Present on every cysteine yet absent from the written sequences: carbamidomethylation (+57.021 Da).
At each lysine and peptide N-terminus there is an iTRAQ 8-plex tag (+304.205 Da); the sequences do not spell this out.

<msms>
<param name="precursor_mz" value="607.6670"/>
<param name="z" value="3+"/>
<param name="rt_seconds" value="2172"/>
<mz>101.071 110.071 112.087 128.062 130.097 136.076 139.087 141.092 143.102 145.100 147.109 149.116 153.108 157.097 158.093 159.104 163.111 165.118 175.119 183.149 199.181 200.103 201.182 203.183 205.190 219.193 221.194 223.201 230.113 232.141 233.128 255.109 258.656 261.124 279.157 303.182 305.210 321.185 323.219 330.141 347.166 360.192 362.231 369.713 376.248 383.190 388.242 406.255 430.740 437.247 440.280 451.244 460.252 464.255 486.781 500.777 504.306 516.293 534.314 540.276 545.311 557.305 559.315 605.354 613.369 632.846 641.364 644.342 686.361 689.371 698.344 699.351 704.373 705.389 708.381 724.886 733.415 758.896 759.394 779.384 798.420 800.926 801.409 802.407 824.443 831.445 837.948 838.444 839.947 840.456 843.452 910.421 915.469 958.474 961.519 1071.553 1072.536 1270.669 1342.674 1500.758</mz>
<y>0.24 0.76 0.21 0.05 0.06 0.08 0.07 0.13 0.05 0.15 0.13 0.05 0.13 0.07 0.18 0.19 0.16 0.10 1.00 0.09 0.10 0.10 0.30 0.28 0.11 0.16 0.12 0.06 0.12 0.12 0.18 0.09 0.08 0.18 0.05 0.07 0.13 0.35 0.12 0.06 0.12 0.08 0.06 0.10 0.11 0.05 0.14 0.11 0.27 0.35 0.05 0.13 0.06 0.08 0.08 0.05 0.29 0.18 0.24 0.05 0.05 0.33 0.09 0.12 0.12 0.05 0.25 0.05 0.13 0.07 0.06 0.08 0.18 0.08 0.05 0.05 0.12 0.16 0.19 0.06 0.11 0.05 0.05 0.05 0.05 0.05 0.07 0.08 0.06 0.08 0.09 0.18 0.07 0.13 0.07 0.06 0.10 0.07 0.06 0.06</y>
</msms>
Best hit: TQAQIDRFPIGDR (0.99)
Calculated mass: 1819.9847 Da | Error: -3.1 ppm | Cleavages seen: 10 of 12 | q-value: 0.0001 | Protein's organism: Capra hircus
Peak labels: y1 175.119, y3 347.166, y4 460.252, y5 557.305, y5²⁺ 279.157, y6 704.373, y7²⁺ 430.740, y11²⁺ 644.342, y12²⁺ 708.381, b1 406.255, b2 534.314, b3 605.354, b4 733.415, b6 961.519, b7²⁺ 559.315, b8²⁺ 632.846, y1-NH3 158.093, y3-NH3 330.141, y5-NH3 540.276, y6-H2O 686.361, y7-NH3 843.452, y8-NH3 958.474, y9-NH3 1071.553, y11-NH3 1270.669, int. PIGD 383.190, imm Q 101.071, imm R-NH3 112.087, cleaved tag 305.210

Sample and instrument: The analysed material came from Capra hircus. Proteins were cut into peptides with trypsin. Spectrometer: Q Exactive HF.